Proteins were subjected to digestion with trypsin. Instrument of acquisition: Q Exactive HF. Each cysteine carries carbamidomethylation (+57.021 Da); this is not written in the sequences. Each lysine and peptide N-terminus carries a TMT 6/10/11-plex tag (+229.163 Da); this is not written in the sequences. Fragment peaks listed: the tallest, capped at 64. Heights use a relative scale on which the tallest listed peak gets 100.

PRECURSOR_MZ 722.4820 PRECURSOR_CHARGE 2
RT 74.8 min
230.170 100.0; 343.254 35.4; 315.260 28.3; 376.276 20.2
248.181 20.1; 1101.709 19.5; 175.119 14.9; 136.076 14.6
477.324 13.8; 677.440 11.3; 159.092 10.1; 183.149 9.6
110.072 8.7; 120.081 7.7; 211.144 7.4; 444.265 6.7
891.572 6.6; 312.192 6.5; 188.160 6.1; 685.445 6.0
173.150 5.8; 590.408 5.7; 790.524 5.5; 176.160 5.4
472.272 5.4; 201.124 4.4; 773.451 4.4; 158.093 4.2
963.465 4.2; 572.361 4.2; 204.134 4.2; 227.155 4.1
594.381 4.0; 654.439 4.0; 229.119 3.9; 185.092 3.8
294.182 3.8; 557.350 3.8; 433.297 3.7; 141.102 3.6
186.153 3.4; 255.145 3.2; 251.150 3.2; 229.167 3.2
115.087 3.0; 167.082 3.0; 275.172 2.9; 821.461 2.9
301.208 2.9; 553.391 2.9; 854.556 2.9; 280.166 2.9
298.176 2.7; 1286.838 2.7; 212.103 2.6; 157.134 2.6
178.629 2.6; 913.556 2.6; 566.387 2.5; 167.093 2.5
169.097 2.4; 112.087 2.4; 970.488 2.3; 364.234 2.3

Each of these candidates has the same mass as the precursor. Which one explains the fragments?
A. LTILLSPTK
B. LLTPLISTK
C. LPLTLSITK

C
Per candidate, the matched b and y ions number 4 for A, 7 for B and 11 for C.

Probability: 99%
Assigned peaks:
- 230.170: intact tag
- 294.182: int. PLT-H2O
- 312.192: int. PLT
- 315.260: a1
- 343.254: b1
- 376.276: y1
- 477.324: y2
- 553.391: b3
- 590.408: y3
- 654.439: b4
- 677.440: y4
- 790.524: y5
- 854.556: b6
- 891.572: y6
- 1101.709: y8